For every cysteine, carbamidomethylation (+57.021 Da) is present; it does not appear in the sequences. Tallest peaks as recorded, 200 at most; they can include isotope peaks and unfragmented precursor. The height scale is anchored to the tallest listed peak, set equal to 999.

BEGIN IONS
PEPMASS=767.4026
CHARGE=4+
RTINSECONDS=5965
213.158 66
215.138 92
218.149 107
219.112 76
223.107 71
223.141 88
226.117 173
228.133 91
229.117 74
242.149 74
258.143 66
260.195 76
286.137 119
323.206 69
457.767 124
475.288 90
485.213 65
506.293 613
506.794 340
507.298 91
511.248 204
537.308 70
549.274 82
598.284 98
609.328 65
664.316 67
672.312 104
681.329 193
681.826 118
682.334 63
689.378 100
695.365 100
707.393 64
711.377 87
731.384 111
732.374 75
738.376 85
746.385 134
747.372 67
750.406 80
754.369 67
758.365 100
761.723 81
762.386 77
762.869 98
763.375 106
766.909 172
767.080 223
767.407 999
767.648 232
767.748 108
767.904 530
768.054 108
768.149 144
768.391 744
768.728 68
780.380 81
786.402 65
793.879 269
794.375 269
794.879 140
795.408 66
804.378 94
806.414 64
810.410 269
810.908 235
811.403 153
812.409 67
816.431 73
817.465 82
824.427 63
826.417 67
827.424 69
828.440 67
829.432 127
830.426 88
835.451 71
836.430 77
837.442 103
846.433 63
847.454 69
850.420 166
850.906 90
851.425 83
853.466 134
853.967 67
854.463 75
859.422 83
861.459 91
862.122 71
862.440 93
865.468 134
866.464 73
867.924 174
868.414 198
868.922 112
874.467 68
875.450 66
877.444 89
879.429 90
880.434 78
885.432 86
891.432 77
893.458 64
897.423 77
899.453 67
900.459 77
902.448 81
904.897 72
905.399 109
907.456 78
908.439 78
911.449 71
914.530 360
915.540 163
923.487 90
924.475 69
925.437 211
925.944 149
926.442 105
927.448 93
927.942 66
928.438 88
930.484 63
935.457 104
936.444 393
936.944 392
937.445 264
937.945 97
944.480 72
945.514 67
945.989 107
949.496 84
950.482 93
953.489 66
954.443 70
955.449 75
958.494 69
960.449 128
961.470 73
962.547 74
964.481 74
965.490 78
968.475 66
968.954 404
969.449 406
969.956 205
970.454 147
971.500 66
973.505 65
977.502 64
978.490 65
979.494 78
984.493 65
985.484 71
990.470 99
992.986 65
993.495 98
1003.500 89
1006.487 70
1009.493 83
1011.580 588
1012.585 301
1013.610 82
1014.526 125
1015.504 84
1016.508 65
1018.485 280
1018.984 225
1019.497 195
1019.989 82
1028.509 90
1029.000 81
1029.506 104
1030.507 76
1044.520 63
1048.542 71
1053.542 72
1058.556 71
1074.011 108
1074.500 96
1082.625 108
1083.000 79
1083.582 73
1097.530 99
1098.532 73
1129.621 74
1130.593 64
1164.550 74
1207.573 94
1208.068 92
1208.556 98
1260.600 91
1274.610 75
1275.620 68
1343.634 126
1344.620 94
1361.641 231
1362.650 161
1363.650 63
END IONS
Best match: FAQ[Deamidated]HLLDRDYTPQIGDIAPPKVDVASAK (fairly confident)
Modified residues: deamidation on Q3
Precursor mass error: -0.3 ppm
Bonds covered: 16 of 27
Neutral mass: 3065.581 Da
Order not fixed by the main ion series: F1-A2, Q3-H4, D7-D9, P12-Q13, G15-D16, V22-D23, V24-S26, A27-K28
Annotation: 506.29 y10²⁺ | 1011.58 y10 | 936.44 b16²⁺ | 936.94 b16²⁺+i | 914.53 y9 | 506.79 y10²⁺+i | 1012.59 y10+i | 793.88 b13²⁺ | 794.38 b13²⁺+i | 937.45 b16²⁺+2i | 1361.64 b11 | 511.25 int. PQIGD | 681.33 b11²⁺ | 850.42 b14²⁺ | 915.54 y9+i | 1362.65 b11+i | 794.88 b13²⁺+2i | 853.47 y17²⁺ | 1343.63 b11-H2O | 457.77 y9²⁺ | 286.14 int. IGD | 681.83 b11²⁺+i | 1082.63 y11 | 218.15 y2 | 672.31 b11-H2O²⁺ | 689.38 y7 | 1097.53 b9 | 993.50 b17²⁺+i | 937.95 b16²⁺+3i | 1344.62 b11-NH3 | 950.48 b26³⁺ | 1260.60 b10 | 507.30 y10²⁺+2i | 861.46 y24³⁺ | 475.29 y5 | 1028.51 b18²⁺ | 711.38 b6 | 817.47 y8 | 549.27 b9²⁺ | 965.49 b8-NH3 | 219.11 b2 | 854.46 y17²⁺+2i | 1098.53 b9+i | 323.21 int. PPK | 853.97 y17²⁺+i | 258.14 int. VAS | 485.21 b4 | 992.99 b17²⁺ | 1363.65 b11+2i

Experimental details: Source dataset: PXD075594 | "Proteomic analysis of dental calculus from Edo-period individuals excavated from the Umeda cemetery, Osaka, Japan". Conditions of this sample: organism: Homo sapiens; material: dental calculus (archaeological). The protease used was trypsin. Spectra from Q Exactive Plus, fragmentation method HCD.